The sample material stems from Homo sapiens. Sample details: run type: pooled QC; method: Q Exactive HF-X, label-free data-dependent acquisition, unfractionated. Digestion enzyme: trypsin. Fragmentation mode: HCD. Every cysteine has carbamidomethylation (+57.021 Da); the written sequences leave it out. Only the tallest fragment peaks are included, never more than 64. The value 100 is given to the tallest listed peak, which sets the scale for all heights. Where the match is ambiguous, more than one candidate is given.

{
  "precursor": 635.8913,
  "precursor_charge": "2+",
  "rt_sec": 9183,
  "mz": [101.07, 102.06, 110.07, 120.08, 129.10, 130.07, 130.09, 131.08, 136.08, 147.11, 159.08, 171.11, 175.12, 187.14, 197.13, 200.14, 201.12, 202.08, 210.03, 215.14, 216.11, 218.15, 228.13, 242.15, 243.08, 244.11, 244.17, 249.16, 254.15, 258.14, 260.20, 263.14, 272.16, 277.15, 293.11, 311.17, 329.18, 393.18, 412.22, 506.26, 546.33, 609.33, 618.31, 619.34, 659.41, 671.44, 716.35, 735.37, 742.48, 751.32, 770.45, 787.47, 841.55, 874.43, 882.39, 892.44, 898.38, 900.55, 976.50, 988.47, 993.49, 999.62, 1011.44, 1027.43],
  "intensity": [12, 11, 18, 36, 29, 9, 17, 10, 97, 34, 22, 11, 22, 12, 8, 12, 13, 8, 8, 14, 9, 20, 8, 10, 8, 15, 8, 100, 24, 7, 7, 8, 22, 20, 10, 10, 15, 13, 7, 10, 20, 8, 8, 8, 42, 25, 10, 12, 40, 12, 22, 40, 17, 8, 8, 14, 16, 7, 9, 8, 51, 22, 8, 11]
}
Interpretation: SALGTVAGAAVLLK
Posterior probability: 99%
Other candidates: none found
Modified residues: none
Chemical formula: C57H103N15O17
Share of listed intensity explained: 29%
Bond coverage: 8 of 13
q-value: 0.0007
From protein: Retinol dehydrogenase 13 (RDH13, Q8NBN7)
Position in protein: 9-22
Organism: Homo sapiens
Residues the ladder does not order: S1-A2, G8-L12
Fragment ions:
y1-H2O	129.10
y1-NH3	130.09
a2	131.08
y1	147.11
b2	159.08
internal VAG	228.13
internal ALG	242.15
a3	244.17
b3-H2O	254.15
internal GTV	258.14
y2	260.20
b3	272.16
b4-H2O	311.17
b4	329.18
b5-H2O	412.22
y7	671.44
y8	742.48
y9	841.55
y11	999.62